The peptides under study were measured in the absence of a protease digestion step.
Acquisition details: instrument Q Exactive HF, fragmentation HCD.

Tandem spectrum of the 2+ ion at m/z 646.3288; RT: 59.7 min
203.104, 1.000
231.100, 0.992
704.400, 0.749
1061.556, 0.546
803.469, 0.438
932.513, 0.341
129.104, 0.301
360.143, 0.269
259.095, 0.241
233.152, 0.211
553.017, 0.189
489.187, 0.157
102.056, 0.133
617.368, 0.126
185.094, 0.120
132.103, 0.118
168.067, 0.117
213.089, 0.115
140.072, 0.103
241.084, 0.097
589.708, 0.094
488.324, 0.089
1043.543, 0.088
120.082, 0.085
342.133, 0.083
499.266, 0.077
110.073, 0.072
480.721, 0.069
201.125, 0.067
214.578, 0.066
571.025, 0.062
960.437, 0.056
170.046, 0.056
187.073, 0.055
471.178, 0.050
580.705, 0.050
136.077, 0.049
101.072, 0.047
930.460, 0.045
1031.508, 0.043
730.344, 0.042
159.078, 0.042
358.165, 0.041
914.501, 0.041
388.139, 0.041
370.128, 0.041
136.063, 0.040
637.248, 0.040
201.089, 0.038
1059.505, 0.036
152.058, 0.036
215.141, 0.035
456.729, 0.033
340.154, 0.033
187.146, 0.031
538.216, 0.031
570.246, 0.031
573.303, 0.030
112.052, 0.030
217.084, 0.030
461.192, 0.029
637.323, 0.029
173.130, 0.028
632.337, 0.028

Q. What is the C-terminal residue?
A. L/I, leucine or isoleucine.

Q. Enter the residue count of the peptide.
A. A total of 11 residues.

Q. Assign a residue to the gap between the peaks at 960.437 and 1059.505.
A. That is a gap of 99.068, so it matches valine (V) (residue mass 99.068).

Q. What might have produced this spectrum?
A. TEEEVSERVTL (confidence 99%)

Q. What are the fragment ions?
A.
102.056: imm E
132.103: y1+
173.130: internal VT-CO
201.125: internal VT
203.104: a2+
213.089: b2-H2O+
215.141: y2-H2O+
217.084: internal SE
231.100: b2+
233.152: y2+
241.084: internal EE-H2O
259.095: internal EE
340.154: internal EEV-H2O
342.133: b3-H2O+
358.165: internal EEV
360.143: b3+
370.128: internal EEE-H2O
388.139: internal EEE
461.192: a4+
471.178: b4-H2O+
480.721: b8++
488.324: y4+
489.187: b4+
570.246: b5-H2O+
617.368: y5+
637.323: precursor-H2O++
704.400: y6+
803.469: y7+
914.501: y8-H2O+
932.513: y8+
960.437: b8+
1031.508: a9+
1043.543: y9-H2O+
1059.505: b9+
1061.556: y9+

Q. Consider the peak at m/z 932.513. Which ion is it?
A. Ion y8+ is the peak at m/z 932.513: the last 8 residues (EVSERVTL), charge 1+.